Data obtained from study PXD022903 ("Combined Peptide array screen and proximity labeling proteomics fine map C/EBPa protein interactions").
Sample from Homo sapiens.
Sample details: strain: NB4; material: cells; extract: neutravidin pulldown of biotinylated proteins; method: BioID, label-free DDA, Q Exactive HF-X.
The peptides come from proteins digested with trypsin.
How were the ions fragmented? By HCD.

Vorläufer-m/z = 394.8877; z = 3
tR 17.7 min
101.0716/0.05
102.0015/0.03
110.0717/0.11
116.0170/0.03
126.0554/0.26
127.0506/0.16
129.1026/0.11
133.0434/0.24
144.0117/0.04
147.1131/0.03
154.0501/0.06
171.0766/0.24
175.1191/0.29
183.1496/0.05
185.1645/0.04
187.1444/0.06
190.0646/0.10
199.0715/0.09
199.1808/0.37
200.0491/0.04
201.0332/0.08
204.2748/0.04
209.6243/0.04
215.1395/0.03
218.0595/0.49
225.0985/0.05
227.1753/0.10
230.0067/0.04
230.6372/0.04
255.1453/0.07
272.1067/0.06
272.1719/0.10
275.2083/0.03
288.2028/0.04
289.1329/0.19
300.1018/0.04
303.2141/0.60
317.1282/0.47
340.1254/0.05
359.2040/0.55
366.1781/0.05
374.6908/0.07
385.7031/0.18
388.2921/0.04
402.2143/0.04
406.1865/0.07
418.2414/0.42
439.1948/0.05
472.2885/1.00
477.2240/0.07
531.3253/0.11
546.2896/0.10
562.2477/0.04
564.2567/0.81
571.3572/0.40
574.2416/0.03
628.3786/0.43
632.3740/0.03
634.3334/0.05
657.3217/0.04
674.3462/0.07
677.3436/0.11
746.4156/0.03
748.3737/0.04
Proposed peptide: SHDVQEVLKK
Assignment confidence: probable
Other candidates: none
Bond coverage: 6 of 9
Protein: RNA-binding protein 27 (RBM27, Q9P2N5)
Position in protein: 806-815
Matched peaks: 101.0716 -> immonium Q | 110.0717 -> immonium H | 129.1026 -> y(1)-H2O | 147.1131 -> y(1) | 225.0985 -> b(2) | 275.2083 -> y(2) | 340.1254 -> b(3) | 388.2921 -> y(3) | 439.1948 -> b(4)